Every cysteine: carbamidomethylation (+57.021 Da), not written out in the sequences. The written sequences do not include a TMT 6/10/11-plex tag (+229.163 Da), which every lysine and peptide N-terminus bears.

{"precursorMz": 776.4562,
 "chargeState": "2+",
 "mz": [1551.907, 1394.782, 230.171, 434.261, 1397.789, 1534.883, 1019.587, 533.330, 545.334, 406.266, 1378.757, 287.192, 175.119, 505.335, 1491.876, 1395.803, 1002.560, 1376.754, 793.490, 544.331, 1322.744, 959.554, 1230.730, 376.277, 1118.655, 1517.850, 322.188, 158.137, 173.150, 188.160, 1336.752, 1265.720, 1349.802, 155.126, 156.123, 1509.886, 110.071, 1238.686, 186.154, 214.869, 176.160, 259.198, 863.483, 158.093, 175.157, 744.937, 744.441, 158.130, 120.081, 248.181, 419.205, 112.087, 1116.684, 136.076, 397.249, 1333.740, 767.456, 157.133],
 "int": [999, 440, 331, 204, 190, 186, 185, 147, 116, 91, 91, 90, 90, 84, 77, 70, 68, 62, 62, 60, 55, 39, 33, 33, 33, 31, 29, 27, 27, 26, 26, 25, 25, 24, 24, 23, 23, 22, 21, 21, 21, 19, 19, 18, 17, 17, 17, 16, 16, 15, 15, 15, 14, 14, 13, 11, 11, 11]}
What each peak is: y1 = 175.119; y2 = 322.188; y4 = 793.490; y4 2+ = 397.249; y6 = 1019.587; y7 = 1118.655; y8 = 1265.720; b1 = 287.192; b2 = 434.261; b3 = 533.330; b6 = 1116.684; b7 = 1230.730; y1-NH3 = 158.093; y3-NH3 = 419.205; y6-NH3 = 1002.560; a1 = 259.198; a2 = 406.266; a3 = 505.335; parent-H2O 2+ = 767.456; parent = 1551.907; imm R-NH3 = 112.087; imm F = 120.081; whole tag = 230.171
Candidates, best first:
#1 GFVPEKNFR 99%
Theoretical neutral mass: 1550.8975 Da
Mass error: +0.2 ppm
Explained intensity: 58%
Bond coverage: 7 of 8
Organism: Homo sapiens
Precursor neutral mass: 1550.898 Da
Order not shown by the fragments: P4-E5

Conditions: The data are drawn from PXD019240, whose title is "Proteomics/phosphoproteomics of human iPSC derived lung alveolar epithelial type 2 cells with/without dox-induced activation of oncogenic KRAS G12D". The sample was sourced from Homo sapiens. The digestion used trypsin. MS instrument: Q Exactive HF-X. The software merged each recognised isotope cluster into one peak at charge 1.